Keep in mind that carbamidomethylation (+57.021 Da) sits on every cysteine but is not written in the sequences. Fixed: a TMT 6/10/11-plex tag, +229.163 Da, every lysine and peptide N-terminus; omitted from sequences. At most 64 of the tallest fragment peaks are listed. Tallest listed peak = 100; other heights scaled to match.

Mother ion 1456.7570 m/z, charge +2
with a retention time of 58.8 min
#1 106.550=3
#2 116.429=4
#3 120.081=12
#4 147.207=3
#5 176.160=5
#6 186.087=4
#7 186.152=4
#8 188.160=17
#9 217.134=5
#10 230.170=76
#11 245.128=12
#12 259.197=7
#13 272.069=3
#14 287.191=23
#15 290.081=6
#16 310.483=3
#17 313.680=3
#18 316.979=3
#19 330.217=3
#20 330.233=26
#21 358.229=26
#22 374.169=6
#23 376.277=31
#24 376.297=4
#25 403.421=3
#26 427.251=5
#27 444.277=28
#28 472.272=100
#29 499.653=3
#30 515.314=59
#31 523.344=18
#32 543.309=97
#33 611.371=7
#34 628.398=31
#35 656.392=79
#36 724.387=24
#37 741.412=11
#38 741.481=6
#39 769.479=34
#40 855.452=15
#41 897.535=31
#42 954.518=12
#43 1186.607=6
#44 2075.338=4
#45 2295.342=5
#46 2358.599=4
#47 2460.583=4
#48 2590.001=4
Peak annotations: y1 376.28, y2 523.34, y3 741.41, y4 855.45, y5 954.52, b1 287.19, b2 358.23, b3 472.27, b4 543.31, b5 656.39, b6 769.48, b7 897.54, b9 1186.61, y3-NH3 724.39, a1 259.20, a2 330.23, a3 444.28, a4 515.31, a5 628.40, a6 741.48, internal-AN 186.09, internal-PF-CO 217.13, internal-PF 245.13, internal-CE-H2O 272.07, internal-CE 290.08, internal-PFE 374.17, Imm-F 120.08, whole tag 230.17
Call: GANALLQCEIAGTGPFEVNW[Dioxidation]FK, probability 0.90
Mods: dioxidation on W20; Error: +1.7 ppm; Matched intensity: 90%; Backbone bonds with an ion: 13 of 21; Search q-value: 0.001; Protein match: Titin (Ttn, A2ASS6); Precursor neutral mass: 2911.499 Da; Order taken from the database: C8-E9, I10-E17

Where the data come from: Taxon: Mus musculus. Experimental condition: strain: C57BL/6 background; material: tibialis anterior muscle; health: mixed: healthy and Duchenne muscular dystrophy models; multiplexed genotypes: wild type, mdx, mdx52 (3 mice each); fraction: IEF fraction 55. Digestion enzyme: trypsin. Run on Q Exactive, fragmented with HCD.